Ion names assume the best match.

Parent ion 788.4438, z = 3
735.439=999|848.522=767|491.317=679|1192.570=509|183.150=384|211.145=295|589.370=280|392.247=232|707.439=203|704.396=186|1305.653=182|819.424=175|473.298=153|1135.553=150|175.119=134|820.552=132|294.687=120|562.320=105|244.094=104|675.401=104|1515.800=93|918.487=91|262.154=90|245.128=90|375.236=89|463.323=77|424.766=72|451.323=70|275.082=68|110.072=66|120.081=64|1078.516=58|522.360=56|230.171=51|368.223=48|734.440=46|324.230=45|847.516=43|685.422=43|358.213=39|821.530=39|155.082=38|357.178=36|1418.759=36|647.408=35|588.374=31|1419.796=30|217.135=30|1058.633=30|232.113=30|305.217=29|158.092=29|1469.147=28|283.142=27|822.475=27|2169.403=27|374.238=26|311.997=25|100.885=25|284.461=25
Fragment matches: y1 175.119, y2 262.154, y3 375.236, y5 589.370, y6 704.396, y7 819.424, y8 918.487, y9 1078.516, y10 1135.553, y11 1192.570, y12 1305.653, y13 1418.759, y14 1515.800, b1 392.247, b2 491.317, b3 588.374, b4 735.439, b5 848.522, y1-NH3 158.092, y2-NH3 245.128, y3-NH3 358.213, b2-H2O 473.298, a2 463.323, a4 707.439, int(LP-CO) 183.150, int(LP) 211.145, int(GGC(cam)) 275.082, int(LPL) 324.230, immonium F 120.081, tag ion 305.217
Suggested sequence: (tmtpro)-SVPFLPLLGGC(cam)VDDTILSR
ID confidence: 99%
Cleavages seen: 17 of 18
Protein's organism: Mus musculus
Stretches of unproven order: T15-I16

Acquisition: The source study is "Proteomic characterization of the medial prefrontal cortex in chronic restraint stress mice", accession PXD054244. The biological material was derived from Mus musculus. The digestion used trypsin. Acquisition was done on Orbitrap Fusion Lumos.